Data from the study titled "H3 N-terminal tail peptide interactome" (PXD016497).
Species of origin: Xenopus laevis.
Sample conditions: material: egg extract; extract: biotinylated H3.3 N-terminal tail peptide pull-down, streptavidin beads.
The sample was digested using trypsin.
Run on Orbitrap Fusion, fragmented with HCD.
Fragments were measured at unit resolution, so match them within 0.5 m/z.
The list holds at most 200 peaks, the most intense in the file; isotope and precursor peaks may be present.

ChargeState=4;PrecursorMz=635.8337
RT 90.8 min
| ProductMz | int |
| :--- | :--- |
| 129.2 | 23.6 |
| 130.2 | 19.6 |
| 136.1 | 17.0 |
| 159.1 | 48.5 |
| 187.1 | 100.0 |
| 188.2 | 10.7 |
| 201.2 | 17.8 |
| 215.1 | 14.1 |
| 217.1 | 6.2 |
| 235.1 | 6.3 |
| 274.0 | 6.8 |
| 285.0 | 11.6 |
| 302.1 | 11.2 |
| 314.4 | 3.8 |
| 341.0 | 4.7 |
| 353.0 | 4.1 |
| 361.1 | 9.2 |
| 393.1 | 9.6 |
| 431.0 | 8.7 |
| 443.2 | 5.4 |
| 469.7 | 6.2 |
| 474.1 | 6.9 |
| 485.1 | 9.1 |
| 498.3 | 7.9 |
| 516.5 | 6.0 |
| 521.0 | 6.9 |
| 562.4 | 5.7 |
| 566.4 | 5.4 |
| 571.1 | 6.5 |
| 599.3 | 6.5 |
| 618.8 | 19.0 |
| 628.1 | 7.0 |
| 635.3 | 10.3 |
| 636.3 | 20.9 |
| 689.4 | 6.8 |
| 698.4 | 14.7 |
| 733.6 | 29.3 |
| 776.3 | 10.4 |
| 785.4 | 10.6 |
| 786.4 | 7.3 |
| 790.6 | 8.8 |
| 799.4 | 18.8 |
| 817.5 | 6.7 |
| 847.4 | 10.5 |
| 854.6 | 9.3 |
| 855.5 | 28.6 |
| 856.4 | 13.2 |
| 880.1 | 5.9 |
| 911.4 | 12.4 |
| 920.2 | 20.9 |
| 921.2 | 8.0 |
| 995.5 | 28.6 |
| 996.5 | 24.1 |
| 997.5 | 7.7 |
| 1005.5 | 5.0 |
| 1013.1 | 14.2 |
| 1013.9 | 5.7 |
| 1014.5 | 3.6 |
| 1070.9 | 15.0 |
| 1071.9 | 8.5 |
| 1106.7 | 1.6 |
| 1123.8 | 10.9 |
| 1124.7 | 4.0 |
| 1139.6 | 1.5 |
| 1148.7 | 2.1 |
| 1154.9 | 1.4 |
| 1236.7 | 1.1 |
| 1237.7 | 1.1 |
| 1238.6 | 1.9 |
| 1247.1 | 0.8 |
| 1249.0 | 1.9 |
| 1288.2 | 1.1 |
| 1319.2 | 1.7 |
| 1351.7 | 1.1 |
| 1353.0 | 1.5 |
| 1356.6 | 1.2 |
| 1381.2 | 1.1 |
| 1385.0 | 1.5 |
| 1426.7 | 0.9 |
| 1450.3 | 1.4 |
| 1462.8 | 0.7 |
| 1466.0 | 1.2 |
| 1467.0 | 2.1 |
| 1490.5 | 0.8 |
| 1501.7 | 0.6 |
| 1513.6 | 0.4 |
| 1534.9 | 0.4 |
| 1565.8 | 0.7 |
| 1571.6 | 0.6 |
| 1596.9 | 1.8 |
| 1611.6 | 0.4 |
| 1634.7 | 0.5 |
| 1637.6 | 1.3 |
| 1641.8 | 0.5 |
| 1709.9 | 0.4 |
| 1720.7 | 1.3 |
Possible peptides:
1. TIWDWELMNDIKPIWQRPAK	99%
Mods: none | Formula: C119H178N30O30S | Precursor mass error: +0.4 ppm | Intensity explained: 50% | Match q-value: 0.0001 | Precursor neutral mass: 2539.306 Da
Assignments: 599.3 y5 | 785.4 y6 | 393.1 y6 2+ | 995.5 y8 | 1123.8 y9 | 562.4 y9 2+ | 618.8 y10 2+ | 733.6 y12 2+ | 1709.9 y14 | 855.5 y14 2+ | 920.2 y15 2+ | 1013.1 y16 2+ | 1070.9 y17 2+ | 776.3 y18 3+ | 215.1 b2 | 516.5 b4 | 129.2 y1-H2O | 187.1 a2 | 201.2 y2-NH3 or b3 2+ | 159.1 imm. W | 1124.7 y9 iso1